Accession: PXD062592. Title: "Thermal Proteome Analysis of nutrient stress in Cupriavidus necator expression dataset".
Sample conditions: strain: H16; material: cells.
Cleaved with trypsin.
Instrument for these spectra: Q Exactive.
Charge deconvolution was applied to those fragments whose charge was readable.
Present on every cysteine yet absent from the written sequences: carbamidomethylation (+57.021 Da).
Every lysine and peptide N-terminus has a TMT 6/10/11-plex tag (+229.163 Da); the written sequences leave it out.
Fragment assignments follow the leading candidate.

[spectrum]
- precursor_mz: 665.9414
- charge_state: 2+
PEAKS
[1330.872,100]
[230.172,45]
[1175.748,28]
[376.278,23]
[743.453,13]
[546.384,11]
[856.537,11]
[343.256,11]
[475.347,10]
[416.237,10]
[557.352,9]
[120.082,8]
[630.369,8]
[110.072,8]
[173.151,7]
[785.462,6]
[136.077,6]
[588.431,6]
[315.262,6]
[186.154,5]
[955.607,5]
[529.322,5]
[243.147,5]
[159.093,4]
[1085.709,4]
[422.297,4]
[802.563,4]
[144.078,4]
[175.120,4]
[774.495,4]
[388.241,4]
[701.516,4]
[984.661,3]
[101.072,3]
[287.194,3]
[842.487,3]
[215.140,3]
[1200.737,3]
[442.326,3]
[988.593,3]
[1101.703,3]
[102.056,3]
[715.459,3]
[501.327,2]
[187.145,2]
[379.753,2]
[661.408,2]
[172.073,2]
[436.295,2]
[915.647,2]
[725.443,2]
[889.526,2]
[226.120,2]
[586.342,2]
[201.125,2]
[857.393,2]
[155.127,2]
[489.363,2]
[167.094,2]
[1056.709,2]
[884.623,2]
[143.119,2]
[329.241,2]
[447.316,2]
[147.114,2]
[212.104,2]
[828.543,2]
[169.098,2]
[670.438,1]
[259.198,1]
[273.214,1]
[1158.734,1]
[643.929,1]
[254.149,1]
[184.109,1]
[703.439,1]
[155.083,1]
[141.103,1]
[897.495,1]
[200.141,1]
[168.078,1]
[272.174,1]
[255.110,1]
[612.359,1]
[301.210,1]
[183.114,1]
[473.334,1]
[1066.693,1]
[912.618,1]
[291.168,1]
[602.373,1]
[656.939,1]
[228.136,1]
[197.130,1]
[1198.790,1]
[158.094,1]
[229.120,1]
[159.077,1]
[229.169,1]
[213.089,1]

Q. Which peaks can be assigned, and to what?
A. 376.278 [y1] | 475.347 [y2] | 588.431 [y3] | 701.516 [y4] | 802.563 [y5] | 915.647 [y6] | 287.194 [b1] | 416.237 [b2] | 529.322 [b3] | 630.369 [b4] | 743.453 [b5] | 856.537 [b6] | 955.607 [b7] | 612.359 [b4-H2O] | 725.443 [b5-H2O] | 259.198 [a1] | 388.241 [a2] | 501.327 [a3] | 602.373 [a4] | 715.459 [a5] | 828.543 [a6] | 656.939 [parent-H2O++] | 1330.872 [parent] | 102.056 [imm. E] | 230.172 [tag ion]

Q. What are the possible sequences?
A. GELTLIVK
Reliability: 99%